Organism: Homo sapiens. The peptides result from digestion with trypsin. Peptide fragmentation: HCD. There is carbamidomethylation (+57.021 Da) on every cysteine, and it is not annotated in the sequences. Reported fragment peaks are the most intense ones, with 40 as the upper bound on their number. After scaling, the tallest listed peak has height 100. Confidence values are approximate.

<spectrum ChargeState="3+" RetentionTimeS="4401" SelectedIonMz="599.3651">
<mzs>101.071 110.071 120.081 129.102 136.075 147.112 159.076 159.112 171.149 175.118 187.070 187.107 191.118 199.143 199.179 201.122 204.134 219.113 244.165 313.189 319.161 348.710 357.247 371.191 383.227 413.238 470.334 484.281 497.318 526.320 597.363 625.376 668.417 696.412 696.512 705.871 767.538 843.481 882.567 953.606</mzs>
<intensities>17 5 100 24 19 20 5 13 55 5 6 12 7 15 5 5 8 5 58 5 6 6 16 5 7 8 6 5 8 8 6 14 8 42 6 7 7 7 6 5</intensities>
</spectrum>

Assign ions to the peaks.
{"147.112": "y(1)", "244.165": "y(2)", "357.247": "y(3)", "470.334": "y(4)", "767.538": "y(7)", "882.567": "y(8)", "953.606": "y(9)", "497.318": "b(5)", "625.376": "b(6)", "313.189": "b(6)^2", "696.412": "b(7)", "348.710": "b(7)^2", "843.481": "b(8)", "129.102": "y(1)-H2O", "191.118": "b(4)-NH3^2", "413.238": "b(8)-H2O^2", "668.417": "a(7)", "159.076": "internal AD-CO", "187.070": "internal AD", "219.113": "internal AF", "371.191": "internal ADAL", "101.071": "imm. Q", "120.081": "imm. F"}

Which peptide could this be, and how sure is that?
- ARLGVQAFADALLIIPK: 99%

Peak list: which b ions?
b5, b6, b7 and b8.